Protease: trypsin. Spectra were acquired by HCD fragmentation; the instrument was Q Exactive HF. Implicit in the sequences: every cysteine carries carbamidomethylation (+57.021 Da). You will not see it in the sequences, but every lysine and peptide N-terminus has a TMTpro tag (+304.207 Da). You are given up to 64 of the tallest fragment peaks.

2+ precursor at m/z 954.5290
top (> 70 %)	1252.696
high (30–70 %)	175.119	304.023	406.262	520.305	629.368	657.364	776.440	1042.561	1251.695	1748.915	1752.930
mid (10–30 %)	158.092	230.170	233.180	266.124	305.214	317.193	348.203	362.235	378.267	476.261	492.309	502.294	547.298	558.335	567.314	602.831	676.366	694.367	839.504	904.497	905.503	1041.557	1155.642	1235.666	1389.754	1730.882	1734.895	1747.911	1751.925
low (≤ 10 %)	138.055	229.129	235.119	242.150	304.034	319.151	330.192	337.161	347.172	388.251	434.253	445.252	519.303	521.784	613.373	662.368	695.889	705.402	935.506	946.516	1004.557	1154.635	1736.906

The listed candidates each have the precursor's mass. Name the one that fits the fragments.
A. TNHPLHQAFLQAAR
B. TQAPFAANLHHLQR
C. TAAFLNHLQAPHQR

Answer: A, TNHPLHQAFLQAAR. Compare the matched b and y ions: 14 for A, 2 for B and 2 for C.

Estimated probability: 99%
Marked peaks:
- 158.09: y1-NH3
- 175.12: y1
- 229.13: y2-NH3
- 235.12: int. HP
- 242.15: int. LQ
- 266.12: int. HQ
- 305.21: whole tag
- 317.19: y3
- 337.16: int. HQA
- 347.17: int. QAF
- 348.20: int. HPL
- 378.27: a1
- 406.26: b1
- 445.25: y4
- 476.26: int. PLHQ
- 492.31: a2
- 502.29: b2-H2O
- 520.31: b2
- 547.30: int. PLHQA
- 558.34: y5
- 629.37: a3
- 657.36: b3
- 694.37: int. PLHQAF
- 705.40: y6
- 776.44: y7
- 904.50: y8
- 1004.56: b6
- 1041.56: y9
- 1154.64: y10
- 1251.70: y11